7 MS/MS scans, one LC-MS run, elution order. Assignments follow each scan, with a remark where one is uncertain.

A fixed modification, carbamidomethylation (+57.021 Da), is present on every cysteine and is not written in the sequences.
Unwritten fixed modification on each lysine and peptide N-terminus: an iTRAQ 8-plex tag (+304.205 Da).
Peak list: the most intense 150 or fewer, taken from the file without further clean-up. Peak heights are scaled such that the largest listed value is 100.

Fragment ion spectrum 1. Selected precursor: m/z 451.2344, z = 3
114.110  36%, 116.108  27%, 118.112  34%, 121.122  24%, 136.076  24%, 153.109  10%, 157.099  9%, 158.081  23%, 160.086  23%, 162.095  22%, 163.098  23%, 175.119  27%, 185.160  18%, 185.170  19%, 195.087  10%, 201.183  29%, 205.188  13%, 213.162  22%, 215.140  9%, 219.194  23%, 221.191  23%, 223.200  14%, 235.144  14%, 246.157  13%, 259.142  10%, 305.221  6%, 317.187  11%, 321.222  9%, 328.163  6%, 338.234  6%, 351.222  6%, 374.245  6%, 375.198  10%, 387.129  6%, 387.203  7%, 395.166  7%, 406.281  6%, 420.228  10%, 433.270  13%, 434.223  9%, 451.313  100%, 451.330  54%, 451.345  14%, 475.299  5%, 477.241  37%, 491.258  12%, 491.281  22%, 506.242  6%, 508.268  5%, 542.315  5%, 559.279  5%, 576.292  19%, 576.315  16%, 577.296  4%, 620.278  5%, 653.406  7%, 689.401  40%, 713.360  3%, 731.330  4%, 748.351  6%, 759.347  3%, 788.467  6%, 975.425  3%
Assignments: tag reporter (114.110); tag reporter (116.108); tag reporter (118.112); tag reporter (121.122); y1 (175.119); y2 (246.157); y3 (375.198); b2 (491.281); y4 (506.242); y5 (620.278); y6-NH3 (731.330); y6 (748.351)
Peptide candidates: {"EGLQNMEAR": "90%"}
Molecular formula: C48[13C]7H94N17[15N]O19S | Calculated mass: 1350.6869 Da | Error: -4.1 ppm | Matched intensity: 22% | Cleavages seen: 7 of 8

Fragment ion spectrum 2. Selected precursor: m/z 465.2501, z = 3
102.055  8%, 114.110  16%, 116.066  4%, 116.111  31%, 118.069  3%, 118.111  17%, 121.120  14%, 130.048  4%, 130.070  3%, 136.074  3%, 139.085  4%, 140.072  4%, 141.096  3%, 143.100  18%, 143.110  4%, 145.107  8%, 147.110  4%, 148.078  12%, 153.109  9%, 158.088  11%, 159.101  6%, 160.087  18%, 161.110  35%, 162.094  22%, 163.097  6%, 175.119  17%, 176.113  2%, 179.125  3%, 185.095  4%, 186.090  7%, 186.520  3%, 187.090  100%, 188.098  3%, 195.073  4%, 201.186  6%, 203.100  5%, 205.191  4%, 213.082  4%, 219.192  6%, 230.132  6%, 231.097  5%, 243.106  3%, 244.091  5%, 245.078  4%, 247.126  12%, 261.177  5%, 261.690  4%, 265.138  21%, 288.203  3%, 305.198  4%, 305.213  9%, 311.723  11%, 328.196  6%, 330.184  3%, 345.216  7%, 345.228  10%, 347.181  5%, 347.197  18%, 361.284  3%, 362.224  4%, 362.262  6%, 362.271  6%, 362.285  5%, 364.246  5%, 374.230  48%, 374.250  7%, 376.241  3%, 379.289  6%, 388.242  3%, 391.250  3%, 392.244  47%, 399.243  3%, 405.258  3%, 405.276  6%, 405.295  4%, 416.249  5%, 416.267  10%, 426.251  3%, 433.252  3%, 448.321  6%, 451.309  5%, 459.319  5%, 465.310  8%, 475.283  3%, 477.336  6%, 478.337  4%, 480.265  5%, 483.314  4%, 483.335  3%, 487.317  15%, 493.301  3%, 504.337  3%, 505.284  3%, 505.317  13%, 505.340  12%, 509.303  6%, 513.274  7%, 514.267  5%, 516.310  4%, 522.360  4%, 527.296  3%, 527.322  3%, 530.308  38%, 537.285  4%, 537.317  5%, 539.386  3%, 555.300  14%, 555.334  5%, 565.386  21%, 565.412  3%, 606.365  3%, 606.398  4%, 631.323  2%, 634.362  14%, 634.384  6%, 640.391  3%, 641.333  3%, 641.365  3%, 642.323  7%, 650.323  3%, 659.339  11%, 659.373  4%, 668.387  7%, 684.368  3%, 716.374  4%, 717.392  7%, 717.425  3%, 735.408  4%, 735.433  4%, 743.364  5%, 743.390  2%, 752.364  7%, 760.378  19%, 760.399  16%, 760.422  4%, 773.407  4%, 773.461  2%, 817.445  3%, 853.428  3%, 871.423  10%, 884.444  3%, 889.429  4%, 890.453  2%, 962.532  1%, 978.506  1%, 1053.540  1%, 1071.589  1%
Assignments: immonium E (102.055); tag reporter (114.110); tag reporter (116.111); tag reporter (118.111); tag reporter (121.120); y1 (175.119); y2 (288.203); intact tag (305.213); y3-NH3 (328.196); y3 (345.228); a1 (364.246); b1 (392.244); y4-NH3 (399.243); y4 (416.267); a2 (477.336); b2-H2O (487.317); y5-NH3 (513.274); y5 (530.308); a3 (606.365); b3 (634.362); y6-H2O (641.333); y6-NH3 (642.323); y6 (659.339); b4 (735.408); y7-NH3 (743.364); y7 (760.399); y8-H2O (871.423); y8 (889.429); b6 (978.506)
Peptide candidates: {"SLETENAGLR": "99%"}
Molecular formula: C51[13C]7H100N17[15N]O21 | Calculated mass: 1392.7516 Da | Error: -16.5 ppm | Matched intensity: 29% | Cleavages seen: 9 of 9

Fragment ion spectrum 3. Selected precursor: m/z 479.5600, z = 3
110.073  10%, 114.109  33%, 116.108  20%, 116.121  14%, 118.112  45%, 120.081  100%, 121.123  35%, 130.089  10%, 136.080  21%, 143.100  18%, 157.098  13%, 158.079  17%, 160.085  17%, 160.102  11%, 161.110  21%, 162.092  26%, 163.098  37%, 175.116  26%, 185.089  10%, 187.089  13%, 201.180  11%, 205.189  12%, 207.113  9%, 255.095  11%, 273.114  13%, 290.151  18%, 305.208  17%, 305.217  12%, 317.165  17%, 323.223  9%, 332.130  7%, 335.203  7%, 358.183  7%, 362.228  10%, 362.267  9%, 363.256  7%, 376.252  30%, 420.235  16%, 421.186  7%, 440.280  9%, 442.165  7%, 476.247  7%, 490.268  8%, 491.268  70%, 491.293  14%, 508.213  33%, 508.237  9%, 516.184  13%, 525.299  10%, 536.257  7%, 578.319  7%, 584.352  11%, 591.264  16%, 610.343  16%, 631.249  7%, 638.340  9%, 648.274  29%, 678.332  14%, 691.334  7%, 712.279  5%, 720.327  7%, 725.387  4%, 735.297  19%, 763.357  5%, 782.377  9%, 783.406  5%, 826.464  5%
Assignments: tag reporter (114.109); tag reporter (116.108); tag reporter (116.121); tag reporter (118.112); tag reporter (121.123); y1 (175.116); y2-NH3 (273.114); y2 (290.151); b1 (376.252); y3 (421.186); b2 (491.268); y4 (508.213); a3 (610.343); b3 (638.340); y6-CH4SO (648.274); y6 (712.279); b4 (725.387)
Peptide candidates: {"ADFSGM[Oxidation]SMDR": "90%"}
Molecular formula: C51[13C]7H93N16[15N]O21S2 | Calculated mass: 1435.6379 Da | Error: +14.1 ppm | Matched intensity: 37% | Cleavages seen: 8 of 9

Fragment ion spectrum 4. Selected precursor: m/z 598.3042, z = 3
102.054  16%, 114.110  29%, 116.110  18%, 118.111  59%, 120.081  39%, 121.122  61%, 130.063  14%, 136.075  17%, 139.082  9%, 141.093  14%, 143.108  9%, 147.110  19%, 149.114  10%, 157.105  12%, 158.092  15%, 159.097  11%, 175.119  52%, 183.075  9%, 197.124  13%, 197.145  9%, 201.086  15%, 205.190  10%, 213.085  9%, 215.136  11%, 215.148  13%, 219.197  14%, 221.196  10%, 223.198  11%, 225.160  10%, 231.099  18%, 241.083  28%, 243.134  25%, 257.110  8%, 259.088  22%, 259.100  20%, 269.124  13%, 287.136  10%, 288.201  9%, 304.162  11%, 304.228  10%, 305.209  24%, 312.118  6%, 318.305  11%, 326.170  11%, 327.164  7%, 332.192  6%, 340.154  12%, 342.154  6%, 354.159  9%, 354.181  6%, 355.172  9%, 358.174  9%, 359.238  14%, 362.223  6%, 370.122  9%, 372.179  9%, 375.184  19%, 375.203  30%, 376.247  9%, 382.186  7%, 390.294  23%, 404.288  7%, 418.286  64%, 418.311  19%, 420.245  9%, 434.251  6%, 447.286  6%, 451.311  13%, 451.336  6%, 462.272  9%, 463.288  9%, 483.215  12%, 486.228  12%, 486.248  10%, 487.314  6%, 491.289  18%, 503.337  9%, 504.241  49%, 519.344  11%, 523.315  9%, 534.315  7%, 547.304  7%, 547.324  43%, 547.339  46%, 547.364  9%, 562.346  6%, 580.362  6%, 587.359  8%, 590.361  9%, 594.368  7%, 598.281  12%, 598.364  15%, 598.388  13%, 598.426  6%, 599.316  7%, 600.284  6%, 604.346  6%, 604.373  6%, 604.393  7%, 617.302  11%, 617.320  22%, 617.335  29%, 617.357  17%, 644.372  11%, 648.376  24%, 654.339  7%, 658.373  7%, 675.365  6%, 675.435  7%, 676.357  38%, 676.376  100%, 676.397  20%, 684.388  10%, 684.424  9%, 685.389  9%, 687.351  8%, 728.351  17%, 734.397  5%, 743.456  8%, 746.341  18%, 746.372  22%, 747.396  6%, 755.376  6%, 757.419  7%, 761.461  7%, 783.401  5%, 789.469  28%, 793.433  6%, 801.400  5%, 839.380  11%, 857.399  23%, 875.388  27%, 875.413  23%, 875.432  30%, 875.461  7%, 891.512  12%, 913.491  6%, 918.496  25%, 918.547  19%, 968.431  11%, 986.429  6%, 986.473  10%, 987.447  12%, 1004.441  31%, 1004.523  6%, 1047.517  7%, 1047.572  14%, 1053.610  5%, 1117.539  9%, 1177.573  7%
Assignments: immonium E (102.054); tag reporter (114.110); tag reporter (116.110); tag reporter (118.111); tag reporter (121.122); y1-NH3 (158.092); y1 (175.119); y2-NH3 (287.136); y2 (304.162); y3-NH3 (358.174); int EEL (372.179); y3 (375.203); y4-H2O (486.228); y4 (504.241); a2 (519.344); b2 (547.339); y5 (617.320); a3 (648.376); b3-H2O (658.373); b3 (676.376); y6-H2O (728.351); y6 (746.372); b4 (789.469); y7-H2O (857.399); y7 (875.413); b5 (918.496); y8-H2O (986.429); y8 (1004.441); y9 (1117.539)
Peptide candidates: {"IEELEEELEAER": "50%", "IEELEEEIEAER": "45%"}

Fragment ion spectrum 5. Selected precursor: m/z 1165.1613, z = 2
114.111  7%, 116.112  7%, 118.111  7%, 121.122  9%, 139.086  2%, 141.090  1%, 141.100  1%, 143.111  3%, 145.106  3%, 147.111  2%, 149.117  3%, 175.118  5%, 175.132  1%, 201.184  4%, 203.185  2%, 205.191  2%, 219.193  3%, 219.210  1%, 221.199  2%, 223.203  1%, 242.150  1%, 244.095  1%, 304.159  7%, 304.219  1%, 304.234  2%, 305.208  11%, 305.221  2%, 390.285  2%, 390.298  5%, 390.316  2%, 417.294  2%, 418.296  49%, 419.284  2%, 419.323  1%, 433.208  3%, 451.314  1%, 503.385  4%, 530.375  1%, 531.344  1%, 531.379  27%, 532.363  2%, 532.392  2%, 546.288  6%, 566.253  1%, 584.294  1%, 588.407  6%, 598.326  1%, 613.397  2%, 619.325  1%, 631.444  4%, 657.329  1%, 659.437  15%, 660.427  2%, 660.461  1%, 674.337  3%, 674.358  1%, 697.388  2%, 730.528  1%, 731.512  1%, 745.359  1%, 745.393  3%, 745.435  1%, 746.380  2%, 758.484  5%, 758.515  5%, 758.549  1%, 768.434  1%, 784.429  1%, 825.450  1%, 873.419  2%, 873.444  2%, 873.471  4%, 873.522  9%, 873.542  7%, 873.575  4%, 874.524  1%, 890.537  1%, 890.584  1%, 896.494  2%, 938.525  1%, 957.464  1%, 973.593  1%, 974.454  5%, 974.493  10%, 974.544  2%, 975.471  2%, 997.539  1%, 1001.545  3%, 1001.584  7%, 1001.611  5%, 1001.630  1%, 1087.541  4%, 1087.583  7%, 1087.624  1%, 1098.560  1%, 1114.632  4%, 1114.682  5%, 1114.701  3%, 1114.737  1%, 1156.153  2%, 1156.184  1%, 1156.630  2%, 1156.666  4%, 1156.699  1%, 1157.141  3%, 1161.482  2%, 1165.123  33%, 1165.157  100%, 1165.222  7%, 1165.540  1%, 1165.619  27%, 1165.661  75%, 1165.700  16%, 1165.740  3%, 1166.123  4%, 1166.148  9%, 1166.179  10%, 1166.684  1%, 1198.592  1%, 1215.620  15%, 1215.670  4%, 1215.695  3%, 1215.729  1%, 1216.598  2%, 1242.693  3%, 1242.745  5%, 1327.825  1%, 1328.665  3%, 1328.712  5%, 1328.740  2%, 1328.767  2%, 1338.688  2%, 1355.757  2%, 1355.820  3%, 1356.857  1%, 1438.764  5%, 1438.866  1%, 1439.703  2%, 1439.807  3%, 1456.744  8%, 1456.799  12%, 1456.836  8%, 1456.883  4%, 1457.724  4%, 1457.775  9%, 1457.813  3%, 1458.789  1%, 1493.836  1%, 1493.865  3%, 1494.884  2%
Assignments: tag reporter (114.111); tag reporter (116.112); tag reporter (118.111); tag reporter (121.122); y1 (175.118); int QI (242.150); int DQ (244.095); y2 (304.159); a1 (390.298); b1 (418.296); y3 (433.208); a2 (503.385); b2 (531.379); y4 (546.288); b3 (588.407); a4 (631.444); y5-NH3 (657.329); b4 (659.437); y5 (674.337); y6 (745.393); b5 (758.515); y7 (873.444); b6 (873.542); y8-NH3 (957.464); a7 (973.593); y8 (974.493); b7 (1001.584); y9 (1087.583); b8 (1114.682); precursor-H2O 2+ (1156.153); precursor-NH3 2+ (1156.630); precursor-NH3 2+ iso1 (1157.141); precursor 2+ (1165.157); y10-NH3 (1198.592); y10 (1215.620); b9 (1242.745); a10 (1327.825); y11 (1328.712); b10 (1355.820); y12-H2O (1438.764); b11-H2O (1438.866); y12 (1456.799); b11 (1456.883)
Peptide candidates: {"IIGAVDQIQLTQAQLEER": "99%"}
Molecular formula: C94[13C]7H173N28[15N]O33 | Calculated mass: 2328.2956 Da | Error: +5.4 ppm | Matched intensity: 47% | Cleavages seen: 17 of 17

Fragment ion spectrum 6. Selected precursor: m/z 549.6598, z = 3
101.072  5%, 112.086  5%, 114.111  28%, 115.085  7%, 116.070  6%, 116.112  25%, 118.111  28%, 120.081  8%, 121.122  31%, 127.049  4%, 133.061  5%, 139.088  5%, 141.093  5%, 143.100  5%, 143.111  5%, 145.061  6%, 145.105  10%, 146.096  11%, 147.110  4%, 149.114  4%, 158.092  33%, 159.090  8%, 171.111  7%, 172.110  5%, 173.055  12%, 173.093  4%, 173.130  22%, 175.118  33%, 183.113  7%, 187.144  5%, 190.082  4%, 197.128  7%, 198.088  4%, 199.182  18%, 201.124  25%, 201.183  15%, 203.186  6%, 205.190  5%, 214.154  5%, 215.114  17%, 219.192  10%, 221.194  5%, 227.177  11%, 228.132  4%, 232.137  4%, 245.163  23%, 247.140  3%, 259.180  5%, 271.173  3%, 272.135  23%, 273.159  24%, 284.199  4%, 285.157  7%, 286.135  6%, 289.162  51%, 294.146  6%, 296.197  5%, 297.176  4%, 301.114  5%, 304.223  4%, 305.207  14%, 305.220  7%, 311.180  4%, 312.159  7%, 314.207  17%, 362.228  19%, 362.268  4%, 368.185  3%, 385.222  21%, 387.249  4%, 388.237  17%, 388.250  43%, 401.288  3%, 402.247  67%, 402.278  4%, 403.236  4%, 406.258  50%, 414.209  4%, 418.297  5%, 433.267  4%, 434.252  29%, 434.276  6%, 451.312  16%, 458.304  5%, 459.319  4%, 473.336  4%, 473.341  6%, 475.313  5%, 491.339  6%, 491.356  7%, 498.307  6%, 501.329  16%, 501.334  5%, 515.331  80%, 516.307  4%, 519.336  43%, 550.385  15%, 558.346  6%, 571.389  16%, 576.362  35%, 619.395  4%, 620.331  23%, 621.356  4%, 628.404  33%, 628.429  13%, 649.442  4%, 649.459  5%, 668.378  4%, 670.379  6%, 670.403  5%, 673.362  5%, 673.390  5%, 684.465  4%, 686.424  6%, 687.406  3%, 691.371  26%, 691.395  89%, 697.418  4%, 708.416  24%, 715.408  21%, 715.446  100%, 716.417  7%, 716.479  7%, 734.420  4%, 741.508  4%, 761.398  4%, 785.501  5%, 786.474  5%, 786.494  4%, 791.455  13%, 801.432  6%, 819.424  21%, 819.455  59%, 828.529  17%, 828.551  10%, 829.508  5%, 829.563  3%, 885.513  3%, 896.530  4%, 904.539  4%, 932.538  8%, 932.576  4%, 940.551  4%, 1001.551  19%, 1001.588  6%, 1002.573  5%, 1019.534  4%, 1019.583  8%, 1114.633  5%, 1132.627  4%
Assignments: immonium Q (101.072); immonium R-NH3 (112.086); tag reporter (114.111); tag reporter (116.112); tag reporter (118.111); tag reporter (121.122); int GD-CO (145.061); y1-NH3 (158.092); int LG (171.111); int GD (173.055); int LS-CO (173.130); y1 (175.118); int LS-H2O (183.113); int LL-CO (199.182); int LS (201.124); y2-NH3 (215.114); int LL (227.177); int LGG (228.132); y2 (232.137); y3-NH3 (272.135); int LLG (284.199); y3 (289.162); int LSL-H2O (296.197); int GDQ (301.114); int LSL (314.207); y4-NH3 (385.222); y4 (402.247); b1 (406.258); a2 (491.356); y5-NH3 (498.307); b2-H2O (501.334); y5 (515.331); b2 (519.336); b3-H2O (558.346); b3 (576.362); y12 2+ (621.356); y6 (628.404); b4-H2O (673.390); b4 (691.395); y7 (715.446); a5 (791.455); b5-H2O (801.432); b5 (819.455); y8 (828.529); a6 (904.539); b6 (932.538); b7-H2O (1001.551); b7 (1019.583); b8-H2O (1114.633)
Peptide candidates: {"TLGDQLSLLLGGR": "99%"}
Molecular formula: C65[13C]7H127N20[15N]O22 | Calculated mass: 1645.9670 Da | Error: -5.7 ppm | Matched intensity: 59% | Cleavages seen: 12 of 12

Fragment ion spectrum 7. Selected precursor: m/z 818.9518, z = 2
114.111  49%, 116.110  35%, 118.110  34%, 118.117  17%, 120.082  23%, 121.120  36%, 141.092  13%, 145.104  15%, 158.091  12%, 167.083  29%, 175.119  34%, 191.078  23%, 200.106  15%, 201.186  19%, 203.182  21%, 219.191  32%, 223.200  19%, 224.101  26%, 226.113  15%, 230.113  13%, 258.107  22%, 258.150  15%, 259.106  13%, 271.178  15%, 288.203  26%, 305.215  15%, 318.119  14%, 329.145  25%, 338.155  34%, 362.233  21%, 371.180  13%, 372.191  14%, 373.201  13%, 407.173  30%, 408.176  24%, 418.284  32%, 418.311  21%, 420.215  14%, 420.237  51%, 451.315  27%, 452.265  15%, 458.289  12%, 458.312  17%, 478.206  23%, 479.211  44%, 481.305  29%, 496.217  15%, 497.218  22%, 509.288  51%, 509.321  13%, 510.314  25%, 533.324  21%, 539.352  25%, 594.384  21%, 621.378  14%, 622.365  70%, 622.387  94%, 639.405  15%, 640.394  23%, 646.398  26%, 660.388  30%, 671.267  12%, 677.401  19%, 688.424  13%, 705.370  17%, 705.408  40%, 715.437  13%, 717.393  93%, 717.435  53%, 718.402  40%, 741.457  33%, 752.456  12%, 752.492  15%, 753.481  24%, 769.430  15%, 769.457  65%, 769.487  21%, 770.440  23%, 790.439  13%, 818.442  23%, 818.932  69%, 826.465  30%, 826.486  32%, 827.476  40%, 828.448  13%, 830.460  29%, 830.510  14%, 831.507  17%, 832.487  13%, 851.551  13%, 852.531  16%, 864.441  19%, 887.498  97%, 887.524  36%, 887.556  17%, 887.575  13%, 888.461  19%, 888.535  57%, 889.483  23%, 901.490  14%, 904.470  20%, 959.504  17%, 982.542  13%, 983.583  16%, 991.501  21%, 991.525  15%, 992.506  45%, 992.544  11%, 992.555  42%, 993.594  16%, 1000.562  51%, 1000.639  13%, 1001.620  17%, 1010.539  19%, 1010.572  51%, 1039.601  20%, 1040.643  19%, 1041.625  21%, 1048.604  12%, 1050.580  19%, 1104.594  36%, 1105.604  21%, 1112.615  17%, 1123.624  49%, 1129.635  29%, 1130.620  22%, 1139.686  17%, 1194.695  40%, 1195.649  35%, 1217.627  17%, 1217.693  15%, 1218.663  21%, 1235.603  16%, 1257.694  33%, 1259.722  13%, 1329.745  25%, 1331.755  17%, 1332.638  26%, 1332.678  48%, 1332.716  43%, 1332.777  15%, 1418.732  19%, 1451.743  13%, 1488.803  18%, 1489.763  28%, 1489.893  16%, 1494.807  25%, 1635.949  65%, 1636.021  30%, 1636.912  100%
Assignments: tag reporter (114.111); tag reporter (116.110); tag reporter (118.110); tag reporter (118.117); tag reporter (121.120); y1-NH3 (158.091); y1 (175.119); y2-NH3 (271.178); y2 (288.203); intact tag (305.215); b1 (420.237); y4 (458.312); b2 (533.324); b3 (646.398); b4-H2O (715.437); y7 (904.470); y8 (991.501); b6 (1050.580); y9 (1104.594); y9 iso1 (1105.604); y10 (1217.693); precursor (1636.912)
Peptide candidates: {"DLLSWMEGIIR": "90%"}
Molecular formula: C67[13C]7H121N18[15N]O20S | Calculated mass: 1635.8961 Da | Error: -4.3 ppm | Matched intensity: 16% | Cleavages seen: 8 of 10

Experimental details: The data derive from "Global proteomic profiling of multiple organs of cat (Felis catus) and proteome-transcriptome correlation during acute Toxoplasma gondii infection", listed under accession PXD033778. Taxonomy: Felis catus. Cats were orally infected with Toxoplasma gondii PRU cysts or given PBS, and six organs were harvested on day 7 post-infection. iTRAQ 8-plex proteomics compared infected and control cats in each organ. Protein cleavage by trypsin. The mass spectrometer used for acquisition was TripleTOF 5600.